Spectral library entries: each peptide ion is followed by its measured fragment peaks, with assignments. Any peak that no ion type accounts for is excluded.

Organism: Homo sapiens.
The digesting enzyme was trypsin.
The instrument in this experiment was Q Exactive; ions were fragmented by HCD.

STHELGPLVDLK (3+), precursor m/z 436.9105
127.087 70 internal-GP-CO
129.103 349 y1-H2O
130.087 212 y1-NH3
147.113 437 y1
155.082 75 internal-GP
183.150 214 internal-PL-CO
185.165 50 internal-LV-CO
187.108 38 internal-VD-CO
211.144 149 internal-PL
213.160 58 internal-LV
215.103 89 internal-VD
221.103 30 internal-TH-H2O
239.114 110 internal-TH
242.187 103 y2-H2O
243.170 30 y2-NH3
249.099 51 internal-HE-H2O
260.197 999 y2
267.109 131 internal-HE
268.165 30 internal-LGP
308.136 79 b3-H2O
310.213 42 internal-PLV
326.145 252 b3
328.187 304 internal-LVD
342.719 133 y6^2
352.671 59 b7-H2O^2
357.213 42 y3-H2O
358.200 13 y3-NH3
361.678 120 b7^2
368.158 52 internal-THE
375.224 360 y3
380.192 17 internal-HEL
425.240 254 internal-PLVD
427.193 93 a4
441.272 14 internal-LVDL
455.189 359 b4
456.284 40 y4-H2O
474.292 599 y4
540.278 40 a5
550.263 45 b5-H2O
568.273 114 b5
587.377 517 y5
597.298 100 a6
607.284 168 b6-H2O
625.294 860 b6
684.429 149 y6
722.346 48 b7
741.446 55 y7
835.428 60 b8
Reliability: confident, 99%

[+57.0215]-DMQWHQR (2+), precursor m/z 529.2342
145.061 233 a1
157.108 55 y1-H2O
158.093 107 y1-NH3
159.092 52 imm. W
173.056 58 b1
175.119 805 y1
276.102 584 a2
286.151 120 y2-NH3
303.178 435 y2
304.096 219 b2
369.179 154 y5-NH3^2
423.210 165 y3-NH3
432.155 125 b3
440.237 707 y3
443.208 83 y6^2
520.230 41 parent-H2O^2
520.729 50 parent-H2O^2 13C
609.291 105 y4-NH3
626.316 999 y4
737.348 338 y5-NH3
754.374 877 y5
885.419 89 y6
Reliability: fairly confident, 85%
Not ruled out: D[+57.0215]MQWHQR - doubtful, 5%

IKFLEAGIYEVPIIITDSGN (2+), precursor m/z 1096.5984
133.061 143 y1
136.076 53 imm. Y
172.073 28 y2-H2O
183.149 248 internal-PI-CO
187.144 29 internal-IT-CO
190.083 191 y2
197.130 41 internal-VP
199.073 38 internal-TD-H2O
199.181 110 internal-II-CO
203.068 49 internal-DS
211.144 421 internal-PI
215.140 44 internal-IT
217.083 121 internal-TD
227.176 63 internal-II
242.187 48 b2
260.089 123 y3-NH3
261.162 41 internal-FL
277.116 133 y3
293.114 145 internal-YE
304.115 164 internal-TDS
310.214 48 internal-VPI
324.228 544 internal-PII
328.226 38 internal-IIT
361.136 158 internal-TDSG
374.131 116 y4-H2O
375.115 127 y4-NH3
389.259 42 b3
392.141 341 y4
392.183 72 internal-YEV
417.198 116 internal-ITDS
423.299 33 internal-VPII
437.313 250 internal-PIII
475.180 72 y5-H2O
476.163 221 y5-NH3
493.189 999 y5
538.365 139 internal-PIIIT
588.265 56 y6-H2O
589.254 50 y6-NH3
606.271 363 y6
653.386 129 internal-PIIITD
680.883 57 b12^2
702.419 114 b6
737.425 51 b13^2
737.925 52 b13^2 13C
759.444 181 b7
872.525 401 b8
911.494 42 y9-H2O
929.486 333 y9
1035.589 168 b9
1164.627 358 b10
1245.701 67 b11-H2O
1263.698 965 b11
1360.763 58 b12
1473.849 159 b13
1474.848 196 b13 13C
1586.915 144 b14
Reliability: confident, 99%

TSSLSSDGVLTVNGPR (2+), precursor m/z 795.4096
157.061 37 internal-SS-H2O
161.092 98 a2
171.076 176 b2-H2O
173.129 198 internal-SL-CO
175.072 31 internal-SS
175.119 37 y1
183.113 23 internal-SL-H2O
189.087 148 b2
197.129 34 internal-LT-H2O
201.123 159 internal-SL
215.139 33 internal-LT
255.145 42 y2-NH3
258.109 656 b3-H2O
270.145 107 internal-SSL-H2O
272.124 20 internal-DGV
272.172 57 y2
276.119 198 b3
288.155 98 internal-SSL
290.099 22 internal-SSD
312.164 52 y3-NH3
329.193 165 y3
347.122 31 internal-SSDG
359.156 23 internal-SDGV
361.208 74 a4
371.192 164 b4-H2O
375.187 31 internal-SSLS
389.203 43 b4
403.181 24 internal-LSSD
426.207 94 y4-NH3
443.236 255 y4
458.223 52 b5-H2O
476.236 49 b5
542.305 212 y5
643.353 501 y6
717.301 26 b8-H2O
739.413 51 y7-NH3
756.436 844 y7
816.371 27 b9-H2O
855.508 143 y8
895.507 38 y9-NH3
912.526 732 y9
1010.527 29 y10-NH3
1027.553 397 y10
1096.584 46 y11-H2O
1114.585 610 y11
1183.608 86 y12-H2O
1184.603 94 y12-H2O 13C
1201.617 999 y12
1314.702 99 y13
1401.727 82 y14
Reliability: confident, 99%